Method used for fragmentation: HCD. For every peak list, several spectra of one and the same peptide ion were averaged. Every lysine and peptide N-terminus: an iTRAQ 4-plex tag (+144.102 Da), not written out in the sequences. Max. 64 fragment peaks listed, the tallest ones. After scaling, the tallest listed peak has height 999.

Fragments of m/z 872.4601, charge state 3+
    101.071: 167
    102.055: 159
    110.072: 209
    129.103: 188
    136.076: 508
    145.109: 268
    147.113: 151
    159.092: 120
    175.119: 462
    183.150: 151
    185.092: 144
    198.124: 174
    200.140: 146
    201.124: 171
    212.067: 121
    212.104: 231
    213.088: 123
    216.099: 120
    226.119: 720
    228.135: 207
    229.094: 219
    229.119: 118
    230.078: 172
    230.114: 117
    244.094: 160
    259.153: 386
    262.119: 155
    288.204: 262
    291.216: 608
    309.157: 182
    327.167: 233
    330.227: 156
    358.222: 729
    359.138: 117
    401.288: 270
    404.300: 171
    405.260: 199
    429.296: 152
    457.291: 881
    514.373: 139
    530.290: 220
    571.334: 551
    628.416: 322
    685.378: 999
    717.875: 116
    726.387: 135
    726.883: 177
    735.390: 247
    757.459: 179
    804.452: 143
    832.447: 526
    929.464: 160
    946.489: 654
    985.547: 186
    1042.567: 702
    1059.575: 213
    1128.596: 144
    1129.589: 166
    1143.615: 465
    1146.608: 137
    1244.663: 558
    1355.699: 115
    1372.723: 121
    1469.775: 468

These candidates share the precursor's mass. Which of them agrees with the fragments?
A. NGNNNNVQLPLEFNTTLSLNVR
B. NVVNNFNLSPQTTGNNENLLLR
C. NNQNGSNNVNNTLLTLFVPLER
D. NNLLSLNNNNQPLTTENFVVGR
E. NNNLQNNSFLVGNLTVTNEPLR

The peptide is NVVNNFNLSPQTTGNNENLLLR (B). Match counts for b and y ions: 2 for A, 23 for B, 2 for C, 2 for D and 4 for E.

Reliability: 99%
Fragment assignments:
* 175.119 = y1
* 288.204 = y2
* 401.288 = y3
* 514.373 = y4
* 628.416 = y5
* 757.459 = y6
* 985.547 = y8
* 1042.567 = y9
* 1143.615 = y10
* 1244.663 = y11
* 1372.723 = y12
* 1469.775 = y13
* 735.390 = y13²⁺
* 1129.589 = y20²⁺
* 259.153 = b1
* 358.222 = b2
* 457.291 = b3
* 571.334 = b4
* 685.378 = b5
* 832.447 = b6
* 946.489 = b7
* 1059.575 = b8
* 1146.608 = b9
* 1355.699 = y12-NH3
* 726.387 = y13-H2O²⁺
* 726.883 = y13-NH3²⁺
* 929.464 = b7-NH3
* 1128.596 = b9-H2O
* 330.227 = a2
* 429.296 = a3
* 804.452 = a6
* 185.092 = internal-SP
* 198.124 = internal-PQ-CO
* 200.140 = internal-NL-CO
* 201.124 = internal-LS
* 212.104 = internal-QT-H2O
* 216.099 = internal-NE-CO
* 226.119 = internal-PQ
* 228.135 = internal-NL
* 229.094 = internal-NN
* 230.114 = internal-QT
* 244.094 = internal-NE
* 262.119 = internal-NF
* 309.157 = internal-PQT-H2O
* 327.167 = internal-PQT
* 101.071 = Q immonium
* 102.055 = E immonium
* 145.109 = cleaved tag